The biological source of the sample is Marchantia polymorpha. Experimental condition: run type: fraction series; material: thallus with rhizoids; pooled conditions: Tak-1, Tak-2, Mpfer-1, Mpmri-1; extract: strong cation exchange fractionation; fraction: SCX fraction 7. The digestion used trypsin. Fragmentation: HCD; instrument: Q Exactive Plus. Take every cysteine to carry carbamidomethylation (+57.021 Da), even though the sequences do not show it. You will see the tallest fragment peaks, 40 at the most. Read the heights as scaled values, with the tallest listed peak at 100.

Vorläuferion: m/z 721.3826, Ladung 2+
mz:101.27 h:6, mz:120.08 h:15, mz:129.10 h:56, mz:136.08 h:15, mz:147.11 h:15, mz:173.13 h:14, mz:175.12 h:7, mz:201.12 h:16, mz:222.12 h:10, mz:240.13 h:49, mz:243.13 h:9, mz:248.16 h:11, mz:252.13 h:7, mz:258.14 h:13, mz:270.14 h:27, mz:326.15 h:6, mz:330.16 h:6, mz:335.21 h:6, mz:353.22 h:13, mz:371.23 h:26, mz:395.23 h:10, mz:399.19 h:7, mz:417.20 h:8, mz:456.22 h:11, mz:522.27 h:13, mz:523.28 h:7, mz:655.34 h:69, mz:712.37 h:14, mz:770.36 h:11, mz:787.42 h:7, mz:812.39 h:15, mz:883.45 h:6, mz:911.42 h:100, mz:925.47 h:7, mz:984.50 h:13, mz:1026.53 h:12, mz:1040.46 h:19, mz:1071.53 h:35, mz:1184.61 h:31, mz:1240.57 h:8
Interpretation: EKLSTIDPYFTK, probability 0.99
PTMs: none
Chemical formula: C67H104N14O21
Calculated mass: 1440.7500 Da
Error: +0.4 ppm
Backbone bonds with an ion: 9 of 11
Observed mass: 1440.751 Da
Annotation:
y5: 655.34
y1-H2O: 129.10
b2-H2O: 240.13
y9: 1071.53
y10: 1184.61
b3: 371.23
int. LS: 201.12
imm. F: 120.08
y1: 147.11
imm. Y: 136.08
p-H2O(2+): 712.37
int. LS-CO: 173.13
b3-H2O: 353.22
y8: 984.50
b2: 258.14
y2: 248.16
y6: 770.36
y3: 395.23
int. STID: 417.20
b7: 787.42
int. TID: 330.16
y7: 883.45